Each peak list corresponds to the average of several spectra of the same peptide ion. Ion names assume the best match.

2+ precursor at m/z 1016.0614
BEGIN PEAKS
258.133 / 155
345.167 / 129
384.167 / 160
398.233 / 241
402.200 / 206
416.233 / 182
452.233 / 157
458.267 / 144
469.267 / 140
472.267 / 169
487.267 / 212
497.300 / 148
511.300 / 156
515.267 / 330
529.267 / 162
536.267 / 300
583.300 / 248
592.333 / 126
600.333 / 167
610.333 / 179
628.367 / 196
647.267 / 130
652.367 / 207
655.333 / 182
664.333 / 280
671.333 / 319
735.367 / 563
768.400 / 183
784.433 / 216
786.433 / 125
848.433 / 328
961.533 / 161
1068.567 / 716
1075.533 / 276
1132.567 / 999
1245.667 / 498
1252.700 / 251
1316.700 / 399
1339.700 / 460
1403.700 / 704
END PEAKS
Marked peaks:
536.267 → y4
664.333 → y5 +Q
735.367 → y6 +A
848.433 → y7 +L
961.533 → y8 +L
1075.533 → y9 +N
1132.567 → y10 +G
1245.667 → y11 +L
1316.700 → y12 +A
1403.700 → y13 +S
258.133 → b3 +AVS
345.167 → b4 +S
402.200 → b5 +G
515.267 → b6 +I
628.367 → b7 +L
786.433 → b9 +SA
472.267 → y4-CH4SO
600.333 → y5-CH4SO
1252.700 → y12-CH4SO
384.167 → b5-H2O
610.333 → b7-H2O
768.400 → b9-H2O
398.233 → internal LGNL
Peptide: AVSSGILSALGNLLAQM(ox)IEK - 0.99
Modified residues: oxidation on M17
Elemental formula: C88H155N23O29S
Calculated mass: 2030.1082 Da
Source protein: Peroxisomal membrane protein 2 (Pxmp2, Q07066)
Taxon: Rattus norvegicus

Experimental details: The origin of the sample is Rattus norvegicus. MS/MS fragmentation: CID.